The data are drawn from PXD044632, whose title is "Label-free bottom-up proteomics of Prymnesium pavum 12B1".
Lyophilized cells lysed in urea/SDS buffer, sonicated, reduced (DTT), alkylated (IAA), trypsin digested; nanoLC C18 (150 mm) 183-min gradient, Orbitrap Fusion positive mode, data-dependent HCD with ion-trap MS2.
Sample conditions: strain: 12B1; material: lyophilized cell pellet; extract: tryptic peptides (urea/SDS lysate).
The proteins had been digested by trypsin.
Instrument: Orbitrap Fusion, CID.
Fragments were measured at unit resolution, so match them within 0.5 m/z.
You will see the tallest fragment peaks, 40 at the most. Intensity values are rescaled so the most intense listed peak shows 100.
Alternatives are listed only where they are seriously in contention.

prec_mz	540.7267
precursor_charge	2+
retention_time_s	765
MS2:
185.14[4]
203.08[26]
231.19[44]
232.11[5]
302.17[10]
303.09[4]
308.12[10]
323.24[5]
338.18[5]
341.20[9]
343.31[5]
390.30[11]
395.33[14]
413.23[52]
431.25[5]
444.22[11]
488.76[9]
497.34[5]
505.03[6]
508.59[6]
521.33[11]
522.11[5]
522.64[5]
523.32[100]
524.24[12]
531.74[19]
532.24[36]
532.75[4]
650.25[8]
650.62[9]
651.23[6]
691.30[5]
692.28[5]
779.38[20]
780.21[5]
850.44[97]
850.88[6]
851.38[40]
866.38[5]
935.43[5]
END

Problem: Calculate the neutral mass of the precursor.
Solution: 1079.439 Da, i.e. (m/z − 1.00728) × 2.

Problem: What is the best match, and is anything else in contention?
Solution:
1. TEAEEMNEK | 0.99

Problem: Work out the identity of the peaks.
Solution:
- y7, 850.44
- b4-H2O, 413.23
- b2, 231.19
- a2, 203.08
- y6, 779.38
- p-H2O^2, 531.74
- y4, 521.33
- y3, 390.30
- b3, 302.17
- y5, 650.25
- b6, 691.30
- y6 13C, 780.21
- b4, 431.25